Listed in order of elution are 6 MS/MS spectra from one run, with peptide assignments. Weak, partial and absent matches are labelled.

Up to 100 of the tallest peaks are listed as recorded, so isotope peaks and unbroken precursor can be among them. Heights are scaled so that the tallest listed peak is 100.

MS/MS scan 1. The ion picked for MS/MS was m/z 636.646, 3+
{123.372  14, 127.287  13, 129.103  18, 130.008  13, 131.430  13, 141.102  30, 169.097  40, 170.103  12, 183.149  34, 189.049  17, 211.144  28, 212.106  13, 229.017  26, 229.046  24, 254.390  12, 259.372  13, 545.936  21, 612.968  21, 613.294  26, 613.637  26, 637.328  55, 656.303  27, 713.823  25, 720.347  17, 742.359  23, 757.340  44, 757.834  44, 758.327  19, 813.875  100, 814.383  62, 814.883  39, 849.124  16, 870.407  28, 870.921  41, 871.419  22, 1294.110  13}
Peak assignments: none made
Candidates, best first: unidentified

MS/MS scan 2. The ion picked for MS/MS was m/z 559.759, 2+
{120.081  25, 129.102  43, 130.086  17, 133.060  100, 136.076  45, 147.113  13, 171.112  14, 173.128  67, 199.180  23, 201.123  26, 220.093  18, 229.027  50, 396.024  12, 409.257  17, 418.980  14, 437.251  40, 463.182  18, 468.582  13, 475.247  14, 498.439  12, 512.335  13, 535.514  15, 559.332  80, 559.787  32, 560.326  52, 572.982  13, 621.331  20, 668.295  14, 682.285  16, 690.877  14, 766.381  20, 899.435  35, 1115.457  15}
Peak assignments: none made
Candidates, best first: unknown

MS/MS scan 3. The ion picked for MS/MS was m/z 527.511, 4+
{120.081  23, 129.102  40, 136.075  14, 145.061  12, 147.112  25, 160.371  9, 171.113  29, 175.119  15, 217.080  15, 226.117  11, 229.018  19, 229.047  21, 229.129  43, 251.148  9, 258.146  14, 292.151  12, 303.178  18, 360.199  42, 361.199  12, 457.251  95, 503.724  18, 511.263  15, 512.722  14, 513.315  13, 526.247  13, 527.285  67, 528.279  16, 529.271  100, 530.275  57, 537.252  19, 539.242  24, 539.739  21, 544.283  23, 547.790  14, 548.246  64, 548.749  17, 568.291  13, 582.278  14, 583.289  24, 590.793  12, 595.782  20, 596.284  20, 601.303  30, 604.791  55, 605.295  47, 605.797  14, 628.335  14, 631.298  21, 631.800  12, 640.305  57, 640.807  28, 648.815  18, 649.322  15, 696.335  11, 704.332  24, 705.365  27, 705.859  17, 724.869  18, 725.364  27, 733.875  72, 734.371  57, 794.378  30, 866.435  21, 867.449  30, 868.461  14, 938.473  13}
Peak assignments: 120.081 (imm F) | 145.061 (internal GS) | 175.119 (y1) | 217.080 (b2) | 226.117 (internal PGA) | 229.129 (y5 2+) | 292.151 (y7-H2O 2+) | 303.178 (y3) | 360.199 (y4) | 361.199 (y4 isotope) | 457.251 (y5) | 503.724 (b9-H2O 2+) | 512.722 (b9 2+) | 539.242 (b10-H2O 2+) | 539.739 (b10-H2O 2+ isotope) | 544.283 (y6) | 548.246 (b10 2+) | 548.749 (b10 2+ isotope) | 583.289 (b17 3+) | 595.782 (b11-H2O 2+) | 596.284 (b5-H2O) | 601.303 (y7) | 604.791 (b11 2+) | 605.295 (b11 2+ isotope) | 605.797 (b11 2+ 2nd isotope) | 631.298 (b12-H2O 2+) | 631.800 (b12-H2O 2+ isotope) | 640.305 (b12 2+) | 640.807 (b12 2+ isotope) | 704.332 (b13 2+)
Candidates, best first:
1. ESLFHSEHGALAQVGSPGAGR: 99%
Calculated mass: 2106.0243 Da
Cleavages seen: 12 of 20
Source protein: C2 calcium-dependent domain-containing protein 4C (C2CD4C, Q8TF44)
Protein's organism: Homo sapiens

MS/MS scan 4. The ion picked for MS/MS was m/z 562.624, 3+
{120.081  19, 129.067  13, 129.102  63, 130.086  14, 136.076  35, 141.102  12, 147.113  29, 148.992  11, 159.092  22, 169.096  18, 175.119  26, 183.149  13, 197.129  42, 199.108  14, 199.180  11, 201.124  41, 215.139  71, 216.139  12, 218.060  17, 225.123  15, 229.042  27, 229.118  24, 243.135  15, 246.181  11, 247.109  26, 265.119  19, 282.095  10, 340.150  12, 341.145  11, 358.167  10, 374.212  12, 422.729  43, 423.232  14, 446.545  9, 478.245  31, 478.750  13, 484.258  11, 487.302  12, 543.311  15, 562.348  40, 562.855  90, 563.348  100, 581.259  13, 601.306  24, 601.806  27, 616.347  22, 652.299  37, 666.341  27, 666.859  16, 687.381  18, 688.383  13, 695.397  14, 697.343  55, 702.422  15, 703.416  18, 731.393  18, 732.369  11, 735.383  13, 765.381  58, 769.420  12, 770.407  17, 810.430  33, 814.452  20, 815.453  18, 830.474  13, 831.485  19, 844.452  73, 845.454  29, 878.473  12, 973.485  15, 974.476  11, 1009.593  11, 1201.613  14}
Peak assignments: 175.119 (y1) | 215.139 (a2) | 225.123 (b2-H2O) | 243.135 (b2) | 422.729 (y7 2+) | 423.232 (y7 2+ isotope) | 478.245 (y8-H2O 2+) | 478.750 (y8-H2O 2+ isotope) | 601.306 (y10 2+) | 601.806 (y10 2+ isotope) | 844.452 (y7) | 845.454 (y7 isotope) | 973.485 (y8) | 1201.613 (y10)
Candidates, best first:
1. EIEIDIEPTDKVER: 80%

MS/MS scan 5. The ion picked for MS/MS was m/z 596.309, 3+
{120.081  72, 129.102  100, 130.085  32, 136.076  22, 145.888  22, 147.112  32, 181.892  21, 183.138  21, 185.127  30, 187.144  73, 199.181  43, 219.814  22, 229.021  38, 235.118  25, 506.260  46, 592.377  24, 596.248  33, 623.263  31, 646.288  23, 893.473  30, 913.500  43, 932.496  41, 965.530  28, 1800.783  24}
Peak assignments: none made
Candidates, best first: no reliable match

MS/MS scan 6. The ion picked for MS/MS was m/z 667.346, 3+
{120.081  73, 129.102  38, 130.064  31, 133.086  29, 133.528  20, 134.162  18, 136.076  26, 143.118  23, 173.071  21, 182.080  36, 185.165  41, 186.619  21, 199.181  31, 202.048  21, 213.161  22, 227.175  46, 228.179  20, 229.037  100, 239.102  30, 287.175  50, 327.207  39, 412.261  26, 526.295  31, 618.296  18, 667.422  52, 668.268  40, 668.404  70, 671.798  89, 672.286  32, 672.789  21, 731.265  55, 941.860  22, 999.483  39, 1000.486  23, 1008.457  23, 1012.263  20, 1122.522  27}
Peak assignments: none made
Candidates, best first: unknown

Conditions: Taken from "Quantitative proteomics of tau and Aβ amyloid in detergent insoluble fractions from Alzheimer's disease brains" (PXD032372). The material is from Homo sapiens. Conditions of this sample: material: frontal cortex; clinical group: Alzheimer's disease. The enzyme used for digestion was trypsin. Instrument: Orbitrap Eclipse, HCD.